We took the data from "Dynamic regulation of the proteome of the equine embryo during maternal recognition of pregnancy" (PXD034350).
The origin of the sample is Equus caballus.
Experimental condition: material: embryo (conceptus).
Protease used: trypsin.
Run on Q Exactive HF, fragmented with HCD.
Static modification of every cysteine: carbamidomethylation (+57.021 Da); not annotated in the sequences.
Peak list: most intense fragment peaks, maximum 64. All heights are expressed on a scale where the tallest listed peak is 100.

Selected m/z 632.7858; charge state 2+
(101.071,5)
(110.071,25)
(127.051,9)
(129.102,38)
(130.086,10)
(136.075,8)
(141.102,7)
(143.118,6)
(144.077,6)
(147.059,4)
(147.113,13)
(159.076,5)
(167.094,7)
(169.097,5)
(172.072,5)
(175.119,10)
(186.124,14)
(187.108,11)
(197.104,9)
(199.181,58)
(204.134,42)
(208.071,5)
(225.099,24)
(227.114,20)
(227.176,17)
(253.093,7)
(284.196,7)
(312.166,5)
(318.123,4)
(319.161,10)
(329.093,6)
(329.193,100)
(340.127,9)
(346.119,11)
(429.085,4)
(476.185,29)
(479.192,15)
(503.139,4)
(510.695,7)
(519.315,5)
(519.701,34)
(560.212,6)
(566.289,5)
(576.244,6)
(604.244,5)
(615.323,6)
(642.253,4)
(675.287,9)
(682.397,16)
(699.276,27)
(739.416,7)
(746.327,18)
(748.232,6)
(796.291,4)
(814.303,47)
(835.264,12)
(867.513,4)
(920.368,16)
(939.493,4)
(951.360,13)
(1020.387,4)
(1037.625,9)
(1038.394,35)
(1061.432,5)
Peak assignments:
147.11,y1
204.13,y2
319.16,y3
479.19,y4
642.25,y5
699.28,y6
814.30,y7
951.36,y8
476.19,y8(2+)
1038.39,y9
519.70,y9(2+)
576.24,y10(2+)
227.18,b2
566.29,b5
1061.43,b9
129.10,y1-18
130.09,y1-17
186.12,y2-18
187.11,y2-17
796.29,y7-18
1020.39,y9-18
510.70,y9-18(2+)
199.18,a2
197.10,int(SH-28)
225.10,int(SH)
253.09,int(HN(deam))
340.13,int(SHN(deam))
110.07,Imm-H
136.08,Imm-Y
Suggested sequence: LISHN(deam)GYCDGK
Confidence: very high
Theoretical neutral mass: 1263.5554 Da
Mass error: +1.3 ppm
Intensity explained: 60%
Bonds covered: 10 of 10
Precursor neutral mass: 1263.557 Da